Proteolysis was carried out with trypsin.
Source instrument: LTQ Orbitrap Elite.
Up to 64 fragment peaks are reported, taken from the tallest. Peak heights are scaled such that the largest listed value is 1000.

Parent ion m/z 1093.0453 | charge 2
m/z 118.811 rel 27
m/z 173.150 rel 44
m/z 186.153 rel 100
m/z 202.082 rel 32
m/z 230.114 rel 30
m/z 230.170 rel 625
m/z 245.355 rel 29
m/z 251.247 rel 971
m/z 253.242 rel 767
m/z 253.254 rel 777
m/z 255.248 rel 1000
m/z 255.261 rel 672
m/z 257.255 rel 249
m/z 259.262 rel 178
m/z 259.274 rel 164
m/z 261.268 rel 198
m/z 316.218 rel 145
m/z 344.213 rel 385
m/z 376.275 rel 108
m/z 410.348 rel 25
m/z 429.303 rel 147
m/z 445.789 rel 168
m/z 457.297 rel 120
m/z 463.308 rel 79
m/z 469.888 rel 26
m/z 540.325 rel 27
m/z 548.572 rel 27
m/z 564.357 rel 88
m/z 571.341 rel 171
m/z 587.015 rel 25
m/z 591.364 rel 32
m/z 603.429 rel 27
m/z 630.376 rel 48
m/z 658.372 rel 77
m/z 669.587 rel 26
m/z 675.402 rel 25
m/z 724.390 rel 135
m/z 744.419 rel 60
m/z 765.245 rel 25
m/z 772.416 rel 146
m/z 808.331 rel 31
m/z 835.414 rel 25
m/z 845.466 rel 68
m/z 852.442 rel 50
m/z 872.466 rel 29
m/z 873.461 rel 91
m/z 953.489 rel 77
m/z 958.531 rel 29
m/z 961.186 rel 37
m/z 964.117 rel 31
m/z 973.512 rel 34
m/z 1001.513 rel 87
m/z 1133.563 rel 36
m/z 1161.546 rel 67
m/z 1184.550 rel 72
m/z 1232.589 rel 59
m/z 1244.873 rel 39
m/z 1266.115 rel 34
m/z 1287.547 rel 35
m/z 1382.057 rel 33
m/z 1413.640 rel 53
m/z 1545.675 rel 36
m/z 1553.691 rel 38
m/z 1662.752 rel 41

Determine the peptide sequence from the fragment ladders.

From precursor m/z 1093.0453 and charge 2+, the neutral mass comes to 2184.076 Da.

y ladder, starting at 19.018 for water plus a proton, read from the C-terminus:
y1 376.275: +357.257 = K(+229.16)
y2 463.308: +87.033 = S
y3 564.357: +101.049 = T
y4 724.390: +160.033 = C(+57.02)
y5 852.442: +128.052 = Q
y6 953.489: +101.047 = T
y8 1184.550: +231.061 = a gap consistent with A + C(+57.02)
Step from the final y ion to the whole peptide (MH+): 1000.53 = residues left unassigned

b ladder as read from the N-terminus, with a proton (1.007) as the base:
b1 344.213: +343.206 = N with the terminal +229.16
b2 457.297: +113.084 = L/I
b3 571.341: +114.044 = N
b4 658.372: +87.031 = S
b5 772.416: +114.044 = N
b6 873.461: +101.045 = T
b7 1001.513: +128.052 = Q
b8 1161.546: +160.033 = C(+57.02)
b9 1232.589: +71.043 = A

The spectrum matches [+229.1629]-NLNSNTQC[+57.0215]ATQC[+57.0215]TSK[+229.1629], whose calculated mass is 2184.067 Da. The ladders do not distinguish L from I.

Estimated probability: 99%
Fragment annotation: {"376.275": "y1", "463.308": "y2", "564.357": "y3", "724.390": "y4", "852.442": "y5", "953.489": "y6", "1184.550": "y8", "344.213": "b1", "457.297": "b2", "571.341": "b3", "658.372": "b4", "772.416": "b5", "873.461": "b6", "1001.513": "b7", "1161.546": "b8", "1232.589": "b9", "835.414": "y5-NH3", "316.218": "a1", "429.303": "a2", "630.376": "a4", "744.419": "a5", "845.466": "a6", "1133.563": "a8", "230.170": "whole tag"}